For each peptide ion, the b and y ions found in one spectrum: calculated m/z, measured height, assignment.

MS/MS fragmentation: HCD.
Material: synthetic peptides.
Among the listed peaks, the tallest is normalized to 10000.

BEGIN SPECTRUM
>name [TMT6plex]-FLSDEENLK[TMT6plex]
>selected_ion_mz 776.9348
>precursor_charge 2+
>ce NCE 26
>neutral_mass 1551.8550
Peak m/z & Int. & Annotation \\
376.276 & 3333 & y1 \\
377.239 & 6665 & b1 \\
490.323 & 3333 & b2 \\
692.382 & 10000 & b4 \\
861.488 & 10000 & y5 \\
1063.547 & 6665 & y7 \\
1064.510 & 3333 & b7 \\
1176.631 & 6665 & y8 \\
1177.594 & 3333 & b8 \\
END SPECTRUM

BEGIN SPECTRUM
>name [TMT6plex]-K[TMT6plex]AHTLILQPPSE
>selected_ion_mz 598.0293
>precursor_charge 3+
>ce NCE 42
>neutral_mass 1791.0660
Peak m/z & Int. & Annotation \\
148.060 & 800 & y1 \\
235.092 & 1200 & y2 \\
294.218 & 1500 & b1 2+ \\
329.736 & 500 & b2 2+ \\
332.145 & 3799 & y3 \\
398.266 & 3501 & b3 2+ \\
429.198 & 5000 & y4 \\
448.790 & 7700 & b4 2+ \\
505.332 & 10000 & b5 2+ \\
561.874 & 4299 & b6 2+ \\
587.428 & 1500 & b1 \\
618.416 & 900 & b7 2+ \\
658.465 & 200 & b2 \\
682.445 & 200 & b8 2+ \\
795.524 & 200 & b3 \\
1009.656 & 100 & b5 \\
END SPECTRUM

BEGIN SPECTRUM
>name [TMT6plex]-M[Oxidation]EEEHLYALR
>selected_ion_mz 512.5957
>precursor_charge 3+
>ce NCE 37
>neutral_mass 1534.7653
Peak m/z & Int. & Annotation \\
175.119 & 4099 & y1 \\
288.203 & 600 & y2 \\
359.240 & 2000 & y3 \\
377.206 & 300 & b1 \\
386.727 & 1801 & y6 2+ \\
451.200 & 2000 & b5 2+ \\
506.248 & 700 & b2 \\
507.742 & 500 & b6 2+ \\
522.303 & 10000 & y4 \\
580.291 & 200 & y9 2+ \\
589.273 & 100 & b7 2+ \\
635.291 & 900 & b3 \\
635.388 & 7998 & y5 \\
681.334 & 300 & b9 2+ \\
764.333 & 3401 & b4 \\
772.446 & 1100 & y6 \\
901.392 & 300 & b5 \\
1030.532 & 100 & y8 \\
1159.574 & 100 & y9 \\
END SPECTRUM

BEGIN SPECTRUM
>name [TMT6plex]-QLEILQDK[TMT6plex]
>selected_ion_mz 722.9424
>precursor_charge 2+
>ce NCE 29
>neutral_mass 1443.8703
Peak m/z & Int. & Annotation \\
358.229 & 4800 & b1 \\
376.276 & 10000 & y1 \\
471.313 & 2500 & b2 \\
491.303 & 2000 & y2 \\
600.355 & 4299 & b3 \\
619.361 & 2600 & y3 \\
713.440 & 3899 & b4 \\
732.445 & 3799 & y4 \\
826.524 & 2700 & b5 \\
845.529 & 3000 & y5 \\
954.582 & 1200 & b6 \\
974.572 & 2500 & y6 \\
1069.609 & 7402 & b7 \\
1087.656 & 4299 & y7 \\
END SPECTRUM

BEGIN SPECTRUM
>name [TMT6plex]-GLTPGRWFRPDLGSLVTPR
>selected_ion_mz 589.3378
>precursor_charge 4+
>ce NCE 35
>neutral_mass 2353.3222
Peak m/z & Int. & Annotation \\
175.119 & 2917 & y1 \\
272.172 & 833 & y2 \\
373.219 & 1666 & y3 \\
400.276 & 1250 & b2 \\
406.253 & 1250 & b6 2+ \\
434.254 & 833 & b9 3+ \\
472.288 & 3333 & y4 \\
501.323 & 2084 & b3 \\
504.947 & 10000 & b11 3+ \\
561.649 & 417 & b13 3+ \\
590.660 & 833 & b14 3+ \\
618.676 & 417 & y16 3+ \\
628.354 & 2084 & b15 3+ \\
661.377 & 2917 & b16 3+ \\
672.404 & 1250 & y6 \\
679.383 & 833 & y12 2+ \\
695.060 & 1666 & b17 3+ \\
727.411 & 833 & b18 3+ \\
729.425 & 2500 & y7 \\
772.423 & 2500 & y13 2+ \\
842.509 & 4167 & y8 \\
1054.589 & 833 & y10 \\
END SPECTRUM

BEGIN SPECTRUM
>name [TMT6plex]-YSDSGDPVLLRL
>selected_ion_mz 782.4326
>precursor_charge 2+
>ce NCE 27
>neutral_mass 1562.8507
Peak m/z & Int. & Annotation \\
288.203 & 100 & y2 \\
393.234 & 600 & b1 \\
480.266 & 100 & b2 \\
595.292 & 1899 & b3 \\
710.492 & 10000 & y6 \\
716.885 & 800 & b11 2+ \\
854.373 & 8198 & b6 \\
969.573 & 900 & y9 \\
1050.494 & 200 & b8 \\
1163.578 & 100 & b9 \\
1171.632 & 200 & y11 \\
END SPECTRUM

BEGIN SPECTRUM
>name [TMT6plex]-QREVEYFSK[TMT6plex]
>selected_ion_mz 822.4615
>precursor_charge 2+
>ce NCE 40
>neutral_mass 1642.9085
Peak m/z & Int. & Annotation \\
358.229 & 8657 & b1 \\
376.276 & 9106 & y1 \\
436.245 & 1791 & b5 2+ \\
463.308 & 8359 & y2 \\
514.330 & 5522 & b2 \\
517.777 & 597 & b6 2+ \\
591.311 & 448 & b7 2+ \\
610.376 & 5820 & y3 \\
634.827 & 448 & b8 2+ \\
643.372 & 3582 & b3 \\
643.851 & 1493 & y8 2+ \\
742.441 & 1791 & b4 \\
773.440 & 7017 & y4 \\
871.484 & 10000 & b5 \\
902.482 & 3730 & y5 \\
1001.551 & 3582 & y6 \\
1034.547 & 1940 & b6 \\
1130.593 & 3284 & y7 \\
1181.615 & 1940 & b7 \\
1268.647 & 2837 & b8 \\
END SPECTRUM

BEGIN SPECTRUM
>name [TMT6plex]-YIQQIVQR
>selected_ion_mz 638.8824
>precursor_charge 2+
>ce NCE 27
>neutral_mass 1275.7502
Peak m/z & Int. & Annotation \\
175.119 & 10000 & y1 \\
303.178 & 1801 & y2 \\
393.234 & 6699 & b1 \\
506.318 & 2700 & b2 \\
634.376 & 9902 & b3 \\
762.435 & 7202 & b4 \\
771.447 & 4199 & y6 \\
875.519 & 5298 & b5 \\
884.531 & 6899 & y7 \\
974.587 & 8101 & b6 \\
1102.646 & 4900 & b7 \\
END SPECTRUM

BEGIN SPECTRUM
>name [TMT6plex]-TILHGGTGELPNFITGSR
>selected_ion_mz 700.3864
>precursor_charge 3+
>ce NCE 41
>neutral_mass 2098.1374
Peak m/z & Int. & Annotation \\
175.119 & 2800 & y1 \\
262.151 & 400 & y2 \\
319.172 & 500 & y3 \\
331.218 & 2400 & b1 \\
347.726 & 3000 & b4 2+ \\
376.237 & 1700 & b5 2+ \\
404.748 & 2400 & b6 2+ \\
420.220 & 1899 & y4 \\
444.302 & 5498 & b2 \\
455.271 & 800 & b7 2+ \\
483.782 & 1600 & b8 2+ \\
533.304 & 1400 & y5 \\
557.386 & 10000 & b3 \\
604.845 & 400 & b10 2+ \\
680.373 & 1400 & y6 \\
694.445 & 1700 & b4 \\
751.466 & 400 & b5 \\
794.416 & 1600 & y7 \\
808.488 & 200 & b6 \\
891.468 & 6201 & y8 \\
1004.552 & 1100 & y9 \\
1095.600 & 600 & b9 \\
1133.595 & 300 & y10 \\
1190.616 & 600 & y11 \\
1348.686 & 300 & y13 \\
1405.707 & 400 & y14 \\
END SPECTRUM

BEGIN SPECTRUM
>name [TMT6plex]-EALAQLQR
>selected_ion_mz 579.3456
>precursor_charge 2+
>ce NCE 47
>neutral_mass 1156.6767
Peak m/z & Int. & Annotation \\
175.119 & 10000 & y1 \\
303.178 & 1300 & y2 \\
359.213 & 5801 & b1 \\
400.243 & 200 & y7 2+ \\
416.262 & 700 & y3 \\
430.250 & 7100 & b2 \\
543.334 & 7202 & b3 \\
614.371 & 4600 & b4 \\
728.441 & 300 & y6 \\
742.430 & 2100 & b5 \\
799.478 & 1000 & y7 \\
855.514 & 100 & b6 \\
END SPECTRUM

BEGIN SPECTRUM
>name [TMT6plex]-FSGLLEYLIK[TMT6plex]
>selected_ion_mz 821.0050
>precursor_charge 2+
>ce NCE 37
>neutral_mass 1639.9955
Peak m/z & Int. & Annotation \\
376.276 & 10000 & y1 \\
377.239 & 3899 & b1 \\
464.271 & 2500 & b2 \\
489.360 & 5498 & y2 \\
521.292 & 3101 & b3 \\
602.444 & 3501 & y3 \\
634.376 & 6099 & b4 \\
747.460 & 4199 & b5 \\
765.507 & 4199 & y4 \\
876.503 & 7998 & b6 \\
894.550 & 3101 & y5 \\
1007.634 & 2400 & y6 \\
1039.566 & 5601 & b7 \\
1120.718 & 500 & y7 \\
1152.650 & 4500 & b8 \\
1177.739 & 1200 & y8 \\
1264.771 & 2300 & y9 \\
1265.734 & 3501 & b9 \\
END SPECTRUM